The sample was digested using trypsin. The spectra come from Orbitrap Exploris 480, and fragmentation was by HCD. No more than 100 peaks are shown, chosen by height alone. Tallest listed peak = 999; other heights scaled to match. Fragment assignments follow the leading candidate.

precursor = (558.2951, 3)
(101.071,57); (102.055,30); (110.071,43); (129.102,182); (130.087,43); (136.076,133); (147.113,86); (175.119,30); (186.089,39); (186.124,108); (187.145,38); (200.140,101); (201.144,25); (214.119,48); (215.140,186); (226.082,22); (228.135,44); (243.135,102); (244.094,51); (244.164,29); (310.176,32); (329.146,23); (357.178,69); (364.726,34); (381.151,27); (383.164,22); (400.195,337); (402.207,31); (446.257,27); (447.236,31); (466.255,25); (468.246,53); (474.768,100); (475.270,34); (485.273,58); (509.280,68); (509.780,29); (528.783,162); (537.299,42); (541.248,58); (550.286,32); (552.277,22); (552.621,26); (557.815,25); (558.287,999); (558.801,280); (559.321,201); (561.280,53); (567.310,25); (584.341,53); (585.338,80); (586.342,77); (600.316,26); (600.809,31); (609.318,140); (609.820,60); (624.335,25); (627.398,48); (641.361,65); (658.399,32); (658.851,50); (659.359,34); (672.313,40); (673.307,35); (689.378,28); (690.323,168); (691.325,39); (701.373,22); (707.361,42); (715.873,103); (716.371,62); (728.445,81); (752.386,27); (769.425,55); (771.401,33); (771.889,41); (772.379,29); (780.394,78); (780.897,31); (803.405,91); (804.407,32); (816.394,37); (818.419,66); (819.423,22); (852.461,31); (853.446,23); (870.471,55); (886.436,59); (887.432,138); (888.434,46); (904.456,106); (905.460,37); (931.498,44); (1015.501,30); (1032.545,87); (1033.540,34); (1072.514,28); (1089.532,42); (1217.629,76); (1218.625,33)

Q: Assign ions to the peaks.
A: 147.113 y1+ | 310.176 y2+ | 447.236 y3+ | 561.280 y4+ | 690.323 y5+ | 803.405 y6+ | 402.207 y6++ | 904.456 y7+ | 1089.532 y9+ | 485.273 b4+ | 584.341 b5+ | 641.361 b6+ | 769.425 b7+ | 870.471 b8+ | 129.102 y1-H2O+ | 130.087 y1-NH3+ | 672.313 y5-H2O+ | 886.436 y7-H2O+ | 887.432 y7-NH3+ | 1072.514 y9-NH3+ | 468.246 b4-NH3+ | 567.310 b5-NH3+ | 624.335 b6-NH3+ | 852.461 b8-H2O+ | 853.446 b8-NH3+ | 552.621 p-NH3+++ | 357.178 internal LEN | 381.151 internal ENH | 101.071 imm(Q) | 102.055 imm(E) | 110.071 imm(H) | 136.076 imm(Y) | 691.325 y5+ isotope | 804.407 y6+ isotope | 888.434 y7-NH3+ isotope | 905.460 y7+ isotope

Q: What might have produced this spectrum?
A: KLENVGQTIENHYK (prob. 99%)

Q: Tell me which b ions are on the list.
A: b4, b5, b6, b7 and b8.

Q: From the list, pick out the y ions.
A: y1, y2, y3, y4, y5, y6, y7 and y9.

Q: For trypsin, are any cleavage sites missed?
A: Count: 1. Location: after K1.

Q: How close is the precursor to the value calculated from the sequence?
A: Theoretical m/z 558.2933; mass error +3.2 ppm.